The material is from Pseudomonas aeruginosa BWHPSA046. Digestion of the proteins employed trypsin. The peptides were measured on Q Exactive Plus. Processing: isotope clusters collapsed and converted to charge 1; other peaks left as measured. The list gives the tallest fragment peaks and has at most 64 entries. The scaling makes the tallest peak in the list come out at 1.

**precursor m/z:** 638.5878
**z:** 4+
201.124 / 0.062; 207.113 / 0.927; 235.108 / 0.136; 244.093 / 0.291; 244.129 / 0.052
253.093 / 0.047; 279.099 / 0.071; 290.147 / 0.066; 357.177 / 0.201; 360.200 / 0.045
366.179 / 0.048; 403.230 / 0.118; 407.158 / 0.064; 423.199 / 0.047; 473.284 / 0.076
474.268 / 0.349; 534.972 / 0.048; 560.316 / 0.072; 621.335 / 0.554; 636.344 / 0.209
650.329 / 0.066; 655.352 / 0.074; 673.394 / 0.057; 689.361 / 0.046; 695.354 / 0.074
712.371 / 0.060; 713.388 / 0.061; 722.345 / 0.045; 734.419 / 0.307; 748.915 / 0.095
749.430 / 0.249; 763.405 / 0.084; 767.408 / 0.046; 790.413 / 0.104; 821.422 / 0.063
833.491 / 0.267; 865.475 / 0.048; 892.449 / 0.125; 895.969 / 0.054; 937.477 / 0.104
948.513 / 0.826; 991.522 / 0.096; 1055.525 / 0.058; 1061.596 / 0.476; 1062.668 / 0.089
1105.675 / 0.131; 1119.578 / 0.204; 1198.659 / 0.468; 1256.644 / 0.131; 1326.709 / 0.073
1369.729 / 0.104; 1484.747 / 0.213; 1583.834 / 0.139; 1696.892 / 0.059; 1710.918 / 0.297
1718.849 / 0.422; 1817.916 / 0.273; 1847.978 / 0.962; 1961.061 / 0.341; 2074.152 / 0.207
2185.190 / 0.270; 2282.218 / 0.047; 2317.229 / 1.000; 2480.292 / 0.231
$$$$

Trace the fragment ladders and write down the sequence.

Precursor at m/z 638.5878 and 4+, hence neutral mass 2550.322 Da.

With water plus a proton (19.018) as the starting point, the y ladder from the C-terminus reads:
y2 290.147: +271.129 = a gap that fits D + R (order open)
y3 403.230: +113.083 = L/I
y4 474.268: +71.038 = A
y5 621.335: +147.067 = F
y6 734.419: +113.084 = L/I
y7 833.491: +99.072 = V
y8 948.513: +115.022 = D
y9 1061.596: +113.083 = L/I
y10 1198.659: +137.063 = H
y11 1326.709: +128.050 = Q
y ion 1710.918: +384.209 = a gap that this step does not resolve
y ion 1847.978: +137.060 = H
y ion 1961.061: +113.083 = L/I
y ion 2074.152: +113.091 = L/I
y ion 2317.229: +243.077 = a gap that fits D + Q, or E + N (order open)
y ion 2480.292: +163.063 = Y
How far from the last y ion to MH+? 71.04 = A

With a proton (1.007) as the starting point, the b ladder from the N-terminus reads:
b2 235.108: +234.101 = a gap that fits A + Y, or F + S, or H + P (order open)
b ion 1055.525: +820.417 = a gap that this step does not resolve
b ion 1718.849: +663.324 = a gap that this step does not resolve
b ion 1817.916: +99.067 = V

From b 1055.525, y 1710.918 and the neutral mass: 214.11 = a gap that fits D + V (order open)
From b 1055.525, y 1326.709 and the neutral mass: 170.10 = a gap that fits A + V, or G + L/I (order open)

Partial sequence: AY<243.077>LLH<214.11><170.10>QHLDVLFAL<271.129>. Any L could be I.

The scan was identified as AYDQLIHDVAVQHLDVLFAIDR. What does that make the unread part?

DQ accounts for the 243.077 gap (calc. 243.086).
DV accounts for the 214.11 gap (calc. 214.095).
AV accounts for the 170.10 gap (calc. 170.106).
DR accounts for the 271.129 gap (calc. 271.128).
Whole peptide: calculated 2550.323 Da, measured 2550.322.

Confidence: very strong
Matched peaks:
ion	m/z
y2	290.147
y3	403.230
y4	474.268
y5	621.335
y6	734.419
y7	833.491
y8	948.513
y9	1061.596
y10	1198.659
y11	1326.709
y13++	748.915
y15	1710.918
y16	1847.978
y17	1961.061
y18	2074.152
y20	2317.229
y21	2480.292
b2	235.108
b9	1055.525
b15	1718.849
b16	1817.916
y11-NH3++	655.352
y19-NH3	2185.190
a2	207.113
internal DQ	244.093
internal HD	253.093
internal YD	279.099
internal DQL	357.177
internal IHD	366.179
internal YDQ	407.158
internal HDVA	423.199